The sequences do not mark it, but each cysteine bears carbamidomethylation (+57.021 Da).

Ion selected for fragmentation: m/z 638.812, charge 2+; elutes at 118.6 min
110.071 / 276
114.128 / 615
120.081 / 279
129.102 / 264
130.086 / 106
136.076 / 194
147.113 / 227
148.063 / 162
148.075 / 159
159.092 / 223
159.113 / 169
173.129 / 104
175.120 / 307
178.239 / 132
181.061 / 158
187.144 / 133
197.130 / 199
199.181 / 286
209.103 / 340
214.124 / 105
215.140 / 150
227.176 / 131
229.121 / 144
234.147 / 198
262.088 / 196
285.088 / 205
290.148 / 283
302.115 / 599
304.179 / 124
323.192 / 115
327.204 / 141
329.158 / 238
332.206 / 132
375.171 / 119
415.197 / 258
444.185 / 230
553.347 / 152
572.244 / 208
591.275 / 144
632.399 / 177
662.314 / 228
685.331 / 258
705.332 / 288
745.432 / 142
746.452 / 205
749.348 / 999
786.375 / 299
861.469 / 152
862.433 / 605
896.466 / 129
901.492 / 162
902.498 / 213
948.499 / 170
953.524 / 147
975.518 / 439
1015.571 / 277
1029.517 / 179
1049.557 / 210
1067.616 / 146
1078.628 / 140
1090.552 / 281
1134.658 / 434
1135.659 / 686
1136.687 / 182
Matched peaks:
m/z 159.092: immonium W
m/z 175.120: y1
m/z 290.148: y2
m/z 302.115: b2
m/z 415.197: b3
m/z 591.275: y5
m/z 662.314: y6
m/z 749.348: y7
m/z 862.433: y8
m/z 975.518: y9
m/z 1090.552: y10
Best match: WDIISASVDDR (0.99)
Calculated monoisotopic mass: 1275.6095 Da | Cleavages seen: 8 of 10 | From protein: Glutamate--cysteine ligase (gcs-1, Q20117) | Protein positions: 302-312 | Protein's organism: Caenorhabditis elegans | Observed mass: 1275.609 Da

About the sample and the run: The sample analysed here came from Caenorhabditis elegans. Sample conditions: material: whole body; genotype: wild type; treatment: Pseudomonas lurida MYb11; time: 12 h post L4 (young adult); medium: peptone-free medium plates. Digestion protease: trypsin. Tandem mass spectra were obtained on Orbitrap Fusion Lumos by means of HCD fragmentation.